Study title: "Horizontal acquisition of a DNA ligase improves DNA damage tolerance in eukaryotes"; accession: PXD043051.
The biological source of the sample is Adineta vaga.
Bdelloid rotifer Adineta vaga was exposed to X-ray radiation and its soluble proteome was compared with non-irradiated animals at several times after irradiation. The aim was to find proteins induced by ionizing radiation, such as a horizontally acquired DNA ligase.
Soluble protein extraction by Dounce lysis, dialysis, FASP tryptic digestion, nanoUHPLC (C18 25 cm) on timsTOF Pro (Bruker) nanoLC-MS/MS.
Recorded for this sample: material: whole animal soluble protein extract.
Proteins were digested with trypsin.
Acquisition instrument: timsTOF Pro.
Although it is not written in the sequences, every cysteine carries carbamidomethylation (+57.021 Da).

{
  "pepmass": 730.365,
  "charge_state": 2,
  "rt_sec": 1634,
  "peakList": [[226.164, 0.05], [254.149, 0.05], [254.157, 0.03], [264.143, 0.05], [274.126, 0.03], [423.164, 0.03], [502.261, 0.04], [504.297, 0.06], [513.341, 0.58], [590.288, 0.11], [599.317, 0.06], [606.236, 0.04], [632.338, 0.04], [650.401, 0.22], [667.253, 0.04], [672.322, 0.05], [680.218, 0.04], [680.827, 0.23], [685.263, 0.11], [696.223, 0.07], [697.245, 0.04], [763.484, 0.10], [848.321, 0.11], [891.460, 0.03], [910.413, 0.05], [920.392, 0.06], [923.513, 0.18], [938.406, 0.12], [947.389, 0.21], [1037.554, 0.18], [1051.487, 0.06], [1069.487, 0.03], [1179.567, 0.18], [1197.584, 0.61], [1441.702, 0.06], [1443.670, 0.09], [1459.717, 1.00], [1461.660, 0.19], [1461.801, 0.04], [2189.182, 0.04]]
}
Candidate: VYCNCLHPGVIK (very strong)
Formula: C64H102N18O17S2
Theoretical neutral mass: 1458.7112 Da
Matched intensity: 66%
Observed mass: 1458.715 Da
Explained peaks:
254.149,PGV internal
423.164,b3
513.341,y5
650.401,y6
672.322,y11-NH3^2
680.218,b5-NH3
680.827,y11^2
697.245,b5
763.484,y7
923.513,y8
947.389,b7
1037.554,y9
1197.584,y10
1459.717,precursor